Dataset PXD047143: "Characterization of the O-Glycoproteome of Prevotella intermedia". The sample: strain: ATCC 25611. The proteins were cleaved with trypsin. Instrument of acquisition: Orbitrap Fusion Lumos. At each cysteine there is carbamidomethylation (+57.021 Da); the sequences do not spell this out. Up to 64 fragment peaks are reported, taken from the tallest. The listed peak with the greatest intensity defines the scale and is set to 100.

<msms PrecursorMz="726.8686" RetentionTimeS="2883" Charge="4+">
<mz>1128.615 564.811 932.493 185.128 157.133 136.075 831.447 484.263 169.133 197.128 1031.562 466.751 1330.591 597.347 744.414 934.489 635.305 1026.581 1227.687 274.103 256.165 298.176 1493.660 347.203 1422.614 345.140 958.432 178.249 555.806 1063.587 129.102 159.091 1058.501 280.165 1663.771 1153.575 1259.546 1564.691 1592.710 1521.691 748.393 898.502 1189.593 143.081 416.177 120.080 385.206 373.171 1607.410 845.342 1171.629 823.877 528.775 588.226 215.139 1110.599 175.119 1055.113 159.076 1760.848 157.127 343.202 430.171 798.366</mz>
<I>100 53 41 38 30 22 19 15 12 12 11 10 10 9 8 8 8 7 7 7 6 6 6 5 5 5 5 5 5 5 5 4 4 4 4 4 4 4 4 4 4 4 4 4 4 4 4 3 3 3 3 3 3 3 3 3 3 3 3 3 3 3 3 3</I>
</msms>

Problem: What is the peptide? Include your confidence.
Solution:
  IAASDAANEWIKDEYVPVTSFIHTAR, confident, 99%

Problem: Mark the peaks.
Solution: 120.080 is Imm-F | 136.075 is Imm-Y | 143.081 is internal AA | 157.133 is a2 | 159.076 is internal AS | 159.091 is Imm-W | 169.133 is internal VP-28 | 175.119 is y1 | 185.128 is b2 | 197.128 is internal VP | 256.165 is b3 | 274.103 is internal ASD | 280.165 is internal PVT-18 | 298.176 is internal PVT | 345.140 is internal AASD | 347.203 is y3 | 373.171 is internal KDE | 385.206 is internal PVTS | 430.171 is internal NEW | 466.751 is y8^2 | 484.263 is y4 | 555.806 is y10-18^2 | 564.811 is y10^2 | 597.347 is y5 | 744.414 is y6 | 831.447 is y7 | 932.493 is y8 | 1031.562 is y9 | 1110.599 is y10-18 | 1128.615 is y10 | 1227.687 is y11

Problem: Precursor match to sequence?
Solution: Using the theoretical m/z of 726.8686, one obtains an error of 0.0 ppm.